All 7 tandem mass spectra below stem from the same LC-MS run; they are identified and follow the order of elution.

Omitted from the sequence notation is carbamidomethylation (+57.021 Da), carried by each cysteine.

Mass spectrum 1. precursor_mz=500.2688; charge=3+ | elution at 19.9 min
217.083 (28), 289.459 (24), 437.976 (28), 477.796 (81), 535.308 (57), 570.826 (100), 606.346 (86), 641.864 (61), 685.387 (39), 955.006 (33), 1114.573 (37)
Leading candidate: ESAAADTRPTVRPK
ID confidence: probable
Monoisotopic mass: 1497.7900 Da
Precursor error: -3.6 ppm
Fragment annotation:
217.083 28 b2
289.459 24 ?
437.976 28 ?
477.796 81 y8++
535.308 57 y9++
570.826 100 y10++
606.346 86 y11++
641.864 61 y12++
685.387 39 y13++
955.006 33 ?
1114.573 37 ?

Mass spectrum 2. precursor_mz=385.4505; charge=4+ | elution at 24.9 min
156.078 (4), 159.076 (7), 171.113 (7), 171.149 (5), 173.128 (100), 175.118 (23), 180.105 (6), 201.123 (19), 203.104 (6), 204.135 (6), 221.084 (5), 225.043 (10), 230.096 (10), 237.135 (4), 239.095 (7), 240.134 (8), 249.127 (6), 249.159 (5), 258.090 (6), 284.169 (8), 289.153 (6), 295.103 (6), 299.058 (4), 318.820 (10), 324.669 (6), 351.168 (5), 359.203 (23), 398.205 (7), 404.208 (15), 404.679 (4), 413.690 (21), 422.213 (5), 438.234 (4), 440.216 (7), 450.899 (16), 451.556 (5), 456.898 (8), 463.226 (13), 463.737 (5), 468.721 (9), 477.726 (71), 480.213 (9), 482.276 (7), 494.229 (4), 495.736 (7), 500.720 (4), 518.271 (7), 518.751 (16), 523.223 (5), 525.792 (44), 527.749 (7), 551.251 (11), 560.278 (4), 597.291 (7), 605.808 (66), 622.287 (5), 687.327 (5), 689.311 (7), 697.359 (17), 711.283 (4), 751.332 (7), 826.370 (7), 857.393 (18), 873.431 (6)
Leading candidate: GLGTCSTRPIHPSR
ID confidence: probable
Monoisotopic mass: 1537.7783 Da
Precursor error: -3.5 ppm
Fragment annotation:
156.078 4 ?
159.076 7 ?
171.113 7 b2
171.149 5 ?
173.128 100 ?
175.118 23 y1
180.105 6 y3++
201.123 19 ?
203.104 6 ?
204.135 6 ?
221.084 5 ?
225.043 10 ?
230.096 10 ?
237.135 4 ?
239.095 7 ?
240.134 8 ?
249.127 6 ?
249.159 5 ?
258.090 6 ?
284.169 8 ?
289.153 6 ?
295.103 6 ?
299.058 4 ?
318.820 10 ?
324.669 6 ?
351.168 5 ?
359.203 23 y3
398.205 7 ?
404.208 15 y10+++
404.679 4 ?
413.690 21 ?
422.213 5 ?
438.234 4 ?
440.216 7 ?
450.899 16 ?
451.556 5 ?
456.898 8 y12+++
463.226 13 ?
463.737 5 ?
468.721 9 ?
477.726 71 ?
480.213 9 ?
482.276 7 y8++
494.229 4 ?
495.736 7 ?
500.720 4 ?
518.271 7 ?
518.751 16 ?
523.223 5 ?
525.792 44 y9++
527.749 7 ?
551.251 11 ?
560.278 4 ?
597.291 7 y10-NH3++
605.808 66 y10++
622.287 5 ?
687.327 5 ?
689.311 7 ?
697.359 17 ?
711.283 4 ?
751.332 7 ?
826.370 7 ?
857.393 18 ?
873.431 6 ?

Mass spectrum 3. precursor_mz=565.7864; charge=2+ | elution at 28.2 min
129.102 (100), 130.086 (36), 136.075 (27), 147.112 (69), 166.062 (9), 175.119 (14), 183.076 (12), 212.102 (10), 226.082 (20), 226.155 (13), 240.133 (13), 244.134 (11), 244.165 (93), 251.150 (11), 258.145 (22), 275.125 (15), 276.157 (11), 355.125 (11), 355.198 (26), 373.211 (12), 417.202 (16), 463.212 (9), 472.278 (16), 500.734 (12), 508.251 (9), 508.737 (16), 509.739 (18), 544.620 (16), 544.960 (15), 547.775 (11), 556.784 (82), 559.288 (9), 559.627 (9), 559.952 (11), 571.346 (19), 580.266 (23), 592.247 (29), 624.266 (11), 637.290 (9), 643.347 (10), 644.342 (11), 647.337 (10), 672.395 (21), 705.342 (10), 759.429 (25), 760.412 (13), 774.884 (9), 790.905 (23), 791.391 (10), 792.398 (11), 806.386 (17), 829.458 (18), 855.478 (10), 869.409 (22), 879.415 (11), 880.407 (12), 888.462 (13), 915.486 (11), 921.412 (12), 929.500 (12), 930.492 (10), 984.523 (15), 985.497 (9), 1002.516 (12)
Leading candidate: QNESTVVEPK
ID confidence: confident
Monoisotopic mass: 1129.5615 Da
Precursor error: -2.9 ppm
Fragment annotation:
129.102 100 y1-H2O
130.086 36 y1-NH3
136.075 27 ?
147.112 69 y1
166.062 9 ?
175.119 14 ?
183.076 12 ?
212.102 10 ?
226.082 20 b2-NH3
226.155 13 y2-H2O
240.133 13 ?
244.134 11 ?
244.165 93 y2
251.150 11 ?
258.145 22 ?
275.125 15 ?
276.157 11 ?
355.125 11 b3-NH3
355.198 26 y3-H2O
373.211 12 y3
417.202 16 int. ESTV
463.212 9 ?
472.278 16 y4
500.734 12 ?
508.251 9 ?
508.737 16 ?
509.739 18 ?
544.620 16 ?
544.960 15 ?
547.775 11 ?
556.784 82 parent-H2O++
559.288 9 ?
559.627 9 ?
559.952 11 ?
571.346 19 y5
580.266 23 ?
592.247 29 ?
624.266 11 ?
637.290 9 ?
643.347 10 ?
644.342 11 ?
647.337 10 ?
672.395 21 y6
705.342 10 ?
759.429 25 y7
760.412 13 ?
774.884 9 ?
790.905 23 ?
791.391 10 ?
792.398 11 ?
806.386 17 ?
829.458 18 ?
855.478 10 ?
869.409 22 b8-H2O
879.415 11 ?
880.407 12 ?
888.462 13 y8
915.486 11 ?
921.412 12 ?
929.500 12 ?
930.492 10 ?
984.523 15 ?
985.497 9 y9-NH3
1002.516 12 y9

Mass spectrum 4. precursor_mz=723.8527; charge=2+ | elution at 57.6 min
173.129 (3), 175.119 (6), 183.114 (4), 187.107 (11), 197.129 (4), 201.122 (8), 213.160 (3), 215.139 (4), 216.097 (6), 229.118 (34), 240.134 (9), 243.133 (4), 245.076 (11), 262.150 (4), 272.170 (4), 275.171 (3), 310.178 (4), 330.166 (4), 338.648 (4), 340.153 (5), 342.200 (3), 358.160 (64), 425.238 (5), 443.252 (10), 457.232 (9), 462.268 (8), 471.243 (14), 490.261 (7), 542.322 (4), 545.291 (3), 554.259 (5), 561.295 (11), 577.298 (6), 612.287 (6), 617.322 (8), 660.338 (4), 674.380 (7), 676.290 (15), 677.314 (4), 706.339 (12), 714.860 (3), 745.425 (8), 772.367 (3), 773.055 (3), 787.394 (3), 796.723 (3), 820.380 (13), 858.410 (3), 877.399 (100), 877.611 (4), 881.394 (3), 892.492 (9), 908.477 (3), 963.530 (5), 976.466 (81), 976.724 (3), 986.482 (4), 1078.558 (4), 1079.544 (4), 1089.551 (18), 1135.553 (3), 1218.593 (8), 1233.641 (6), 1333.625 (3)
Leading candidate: LDEIVGNEDTVSR
ID confidence: confident
Monoisotopic mass: 1445.6998 Da
Precursor error: -6.2 ppm
Fragment annotation:
173.129 3 ?
175.119 6 y1
183.114 4 ?
187.107 11 int. VS
197.129 4 ?
201.122 8 a2
213.160 3 int. IV
215.139 4 int. EI-CO
216.097 6 ?
229.118 34 b2
240.134 9 ?
243.133 4 int. EI
245.076 11 int. DE
262.150 4 y2
272.170 4 ?
275.171 3 ?
310.178 4 ?
330.166 4 a3
338.648 4 ?
340.153 5 b3-H2O
342.200 3 int. EIV
358.160 64 b3
425.238 5 ?
443.252 10 a4
457.232 9 int. DEIV
462.268 8 y4
471.243 14 b4
490.261 7 ?
542.322 4 ?
545.291 3 ?
554.259 5 ?
561.295 11 ?
577.298 6 y5
612.287 6 ?
617.322 8 ?
660.338 4 ?
674.380 7 ?
676.290 15 ?
677.314 4 ?
706.339 12 y6
714.860 3 parent-H2O++
745.425 8 ?
772.367 3 ?
773.055 3 ?
787.394 3 ?
796.723 3 ?
820.380 13 y7
858.410 3 ?
877.399 100 y8
877.611 4 ?
881.394 3 ?
892.492 9 ?
908.477 3 ?
963.530 5 ?
976.466 81 y9
976.724 3 ?
986.482 4 ?
1078.558 4 ?
1079.544 4 ?
1089.551 18 y10
1135.553 3 ?
1218.593 8 y11
1233.641 6 ?
1333.625 3 y12

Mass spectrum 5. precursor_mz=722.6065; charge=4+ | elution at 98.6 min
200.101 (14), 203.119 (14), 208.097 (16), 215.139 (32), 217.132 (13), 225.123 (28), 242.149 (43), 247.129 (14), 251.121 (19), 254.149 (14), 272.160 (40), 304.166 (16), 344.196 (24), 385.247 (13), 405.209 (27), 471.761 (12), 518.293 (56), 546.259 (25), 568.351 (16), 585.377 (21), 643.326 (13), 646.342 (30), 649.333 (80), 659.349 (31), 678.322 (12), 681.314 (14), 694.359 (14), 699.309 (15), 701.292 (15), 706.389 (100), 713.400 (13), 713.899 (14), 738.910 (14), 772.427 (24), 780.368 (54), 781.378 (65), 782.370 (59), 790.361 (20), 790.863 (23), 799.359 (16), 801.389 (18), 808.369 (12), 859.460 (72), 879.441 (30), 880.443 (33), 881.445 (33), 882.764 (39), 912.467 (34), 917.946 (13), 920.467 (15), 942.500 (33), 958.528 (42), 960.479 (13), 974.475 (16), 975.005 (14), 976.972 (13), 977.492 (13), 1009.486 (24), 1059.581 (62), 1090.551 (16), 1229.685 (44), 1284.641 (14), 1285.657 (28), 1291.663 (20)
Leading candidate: LQPFHSTELEDDAIYSVHVPTGLYR
ID confidence: probable
Monoisotopic mass: 2886.4188 Da
Precursor error: -7.6 ppm
Fragment annotation:
200.101 14 ?
203.119 14 ?
208.097 16 ?
215.139 32 ?
217.132 13 ?
225.123 28 b2-NH3
242.149 43 b2
247.129 14 ?
251.121 19 ?
254.149 14 ?
272.160 40 ?
304.166 16 ?
344.196 24 ?
385.247 13 ?
405.209 27 ?
471.761 12 y8++
518.293 56 ?
546.259 25 ?
568.351 16 ?
585.377 21 ?
643.326 13 ?
646.342 30 y11++
649.333 80 ?
659.349 31 ?
678.322 12 ?
681.314 14 ?
694.359 14 y12-NH3++
699.309 15 int. PFHSTE
701.292 15 ?
706.389 100 y6
713.400 13 ?
713.899 14 ?
738.910 14 ?
772.427 24 ?
780.368 54 ?
781.378 65 ?
782.370 59 ?
790.361 20 b14-NH3++
790.863 23 b14-NH3++ 13C
799.359 16 ?
801.389 18 y21+++
808.369 12 ?
859.460 72 ?
879.441 30 ?
880.443 33 ?
881.445 33 ?
882.764 39 y23+++
912.467 34 ?
917.946 13 y16++
920.467 15 ?
942.500 33 y8
958.528 42 ?
960.479 13 ?
974.475 16 y17++
975.005 14 ?
976.972 13 ?
977.492 13 ?
1009.486 24 ?
1059.581 62 ?
1090.551 16 ?
1229.685 44 ?
1284.641 14 ?
1285.657 28 ?
1291.663 20 y11
Likely interfering peptide: TLGLTVSLIQDAGR/2 at m/z 722.41, with 215.139 -> b2 | 272.160 -> b3 | 546.259 -> y5 | 659.349 -> y6 | 772.427 -> y7 | 859.460 -> y8 | 958.528 -> y9 | 1059.581 -> y10 | 1229.685 -> y12

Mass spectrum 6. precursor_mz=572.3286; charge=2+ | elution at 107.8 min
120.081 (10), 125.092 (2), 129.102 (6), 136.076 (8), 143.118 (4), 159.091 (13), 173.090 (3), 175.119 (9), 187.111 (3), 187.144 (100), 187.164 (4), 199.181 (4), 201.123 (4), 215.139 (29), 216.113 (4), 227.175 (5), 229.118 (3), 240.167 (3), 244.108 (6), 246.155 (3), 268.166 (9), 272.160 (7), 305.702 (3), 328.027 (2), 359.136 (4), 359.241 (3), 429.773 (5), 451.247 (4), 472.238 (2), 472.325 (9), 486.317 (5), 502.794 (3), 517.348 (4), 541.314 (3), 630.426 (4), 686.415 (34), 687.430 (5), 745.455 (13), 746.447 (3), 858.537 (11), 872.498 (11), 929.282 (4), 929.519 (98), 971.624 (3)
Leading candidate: TLGWDVLLAR
ID confidence: confident
Monoisotopic mass: 1142.6448 Da
Precursor error: -1.9 ppm
Fragment annotation:
120.081 10 ?
125.092 2 ?
129.102 6 ?
136.076 8 ?
143.118 4 ?
159.091 13 imm. W
173.090 3 ?
175.119 9 y1
187.111 3 ?
187.144 100 a2
187.164 4 ?
199.181 4 int. LL-CO
201.123 4 ?
215.139 29 b2
216.113 4 int. GW-CO
227.175 5 int. LL
229.118 3 ?
240.167 3 ?
244.108 6 int. GW
246.155 3 y2
268.166 9 ?
272.160 7 b3
305.702 3 ?
328.027 2 ?
359.136 4 int. GWD
359.241 3 y3
429.773 5 ?
451.247 4 ?
472.238 2 ?
472.325 9 y4
486.317 5 ?
502.794 3 ?
517.348 4 ?
541.314 3 ?
630.426 4 ?
686.415 34 y6
687.430 5 ?
745.455 13 ?
746.447 3 ?
858.537 11 ?
872.498 11 y7
929.282 4 ?
929.519 98 y8
971.624 3 ?

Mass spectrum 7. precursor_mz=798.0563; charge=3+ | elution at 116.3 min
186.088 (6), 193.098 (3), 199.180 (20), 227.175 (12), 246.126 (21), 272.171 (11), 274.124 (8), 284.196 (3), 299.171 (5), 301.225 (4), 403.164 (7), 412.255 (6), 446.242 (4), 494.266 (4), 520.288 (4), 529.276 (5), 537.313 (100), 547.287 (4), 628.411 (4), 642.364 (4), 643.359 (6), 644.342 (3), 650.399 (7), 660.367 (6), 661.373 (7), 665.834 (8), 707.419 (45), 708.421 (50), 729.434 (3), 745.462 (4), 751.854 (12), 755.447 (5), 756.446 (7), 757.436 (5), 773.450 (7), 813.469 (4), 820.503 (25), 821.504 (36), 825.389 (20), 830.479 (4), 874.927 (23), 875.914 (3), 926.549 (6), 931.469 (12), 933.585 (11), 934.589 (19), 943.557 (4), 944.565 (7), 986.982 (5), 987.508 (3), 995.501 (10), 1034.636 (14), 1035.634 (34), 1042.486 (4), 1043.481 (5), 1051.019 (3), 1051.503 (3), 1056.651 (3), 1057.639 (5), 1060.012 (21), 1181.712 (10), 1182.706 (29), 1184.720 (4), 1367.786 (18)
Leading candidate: CLEQLVFGDVEDDEDALLRR
ID confidence: probable
Monoisotopic mass: 2391.1376 Da
Precursor error: +3.9 ppm
Fragment annotation:
186.088 6 ?
193.098 3 ?
199.180 20 ?
227.175 12 ?
246.126 21 a2
272.171 11 ?
274.124 8 b2
284.196 3 ?
299.171 5 ?
301.225 4 ?
403.164 7 b3
412.255 6 ?
446.242 4 ?
494.266 4 y8++
520.288 4 ?
529.276 5 ?
537.313 100 ?
547.287 4 ?
628.411 4 ?
642.364 4 ?
643.359 6 ?
644.342 3 ?
650.399 7 ?
660.367 6 ?
661.373 7 ?
665.834 8 y11++
707.419 45 ?
708.421 50 ?
729.434 3 ?
745.462 4 ?
751.854 12 y13++
755.447 5 ?
756.446 7 ?
757.436 5 ?
773.450 7 ?
813.469 4 ?
820.503 25 ?
821.504 36 ?
825.389 20 y14++
830.479 4 ?
874.927 23 y15++
875.914 3 ?
926.549 6 ?
931.469 12 y16++
933.585 11 ?
934.589 19 ?
943.557 4 ?
944.565 7 ?
986.982 5 y17-NH3++
987.508 3 y8
995.501 10 y17++
1034.636 14 ?
1035.634 34 ?
1042.486 4 ?
1043.481 5 ?
1051.019 3 y18-H2O++
1051.503 3 y18-NH3++
1056.651 3 ?
1057.639 5 ?
1060.012 21 y18++
1181.712 10 ?
1182.706 29 ?
1184.720 4 ?
1367.786 18 ?
Likely interfering peptide: LLGQFTLIGIPPAPR/2 at m/z 796.97, with 227.175 -> b2 | 272.171 -> y2 | 284.196 -> b3 | 412.255 -> b4 | 537.313 -> y5 | 650.399 -> y6 | 707.419 -> y7 | 820.503 -> y8 | 933.585 -> y9 | 943.557 -> b9 | 1034.636 -> y10 | 1056.651 -> b10 | 1181.712 -> y11

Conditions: The origin of the sample is Cricetulus griseus. Sample conditions: strain: CHO-K1 (monoclonal antibody producing); material: cells; medium: SFM-II; treatment: 37 °C (no shift). Protease used: trypsin. Recorded with HCD fragmentation (instrument: Orbitrap Eclipse).